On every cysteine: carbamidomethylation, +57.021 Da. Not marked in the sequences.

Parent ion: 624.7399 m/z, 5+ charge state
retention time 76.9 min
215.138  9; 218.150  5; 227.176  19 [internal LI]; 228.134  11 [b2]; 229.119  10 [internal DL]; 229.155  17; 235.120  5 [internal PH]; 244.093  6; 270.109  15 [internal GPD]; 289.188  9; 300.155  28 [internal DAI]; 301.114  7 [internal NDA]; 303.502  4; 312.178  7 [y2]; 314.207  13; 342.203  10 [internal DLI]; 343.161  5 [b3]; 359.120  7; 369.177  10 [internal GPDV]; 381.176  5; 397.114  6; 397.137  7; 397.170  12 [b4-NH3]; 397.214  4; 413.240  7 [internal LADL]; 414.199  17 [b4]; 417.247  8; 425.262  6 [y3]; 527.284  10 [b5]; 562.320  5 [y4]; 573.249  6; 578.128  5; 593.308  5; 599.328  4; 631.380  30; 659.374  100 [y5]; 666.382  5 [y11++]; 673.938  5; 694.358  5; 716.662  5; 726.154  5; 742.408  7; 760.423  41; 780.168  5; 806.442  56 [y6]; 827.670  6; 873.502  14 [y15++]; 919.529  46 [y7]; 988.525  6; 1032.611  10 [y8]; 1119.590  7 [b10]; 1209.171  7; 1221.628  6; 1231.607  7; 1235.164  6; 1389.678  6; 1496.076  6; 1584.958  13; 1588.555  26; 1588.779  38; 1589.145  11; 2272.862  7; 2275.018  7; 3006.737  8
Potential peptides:
- INDAIKGPYFTGPDVSLADLILFPHLHR (0.99)
Molecular formula: C146H223N37O39
Explained intensity: 52%
Cleavages seen: 14 of 27
Further peaks fit a co-eluting peptide: SLLITINEDLETLQAAK [z=3] - y2 218.150 | y3 289.188 | b3 314.207 | y4 417.247 | y6 631.380 | y7 760.423 | y9 988.525

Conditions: In terms of species, the sample is from Schistosoma mansoni. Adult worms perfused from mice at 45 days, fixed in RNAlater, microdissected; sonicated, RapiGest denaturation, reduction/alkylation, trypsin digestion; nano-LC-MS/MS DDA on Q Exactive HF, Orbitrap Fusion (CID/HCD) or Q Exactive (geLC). Conditions of this sample: material: esophageal fragment; time: adult, 45 days after mouse infection. The peptides come from proteins digested with trypsin.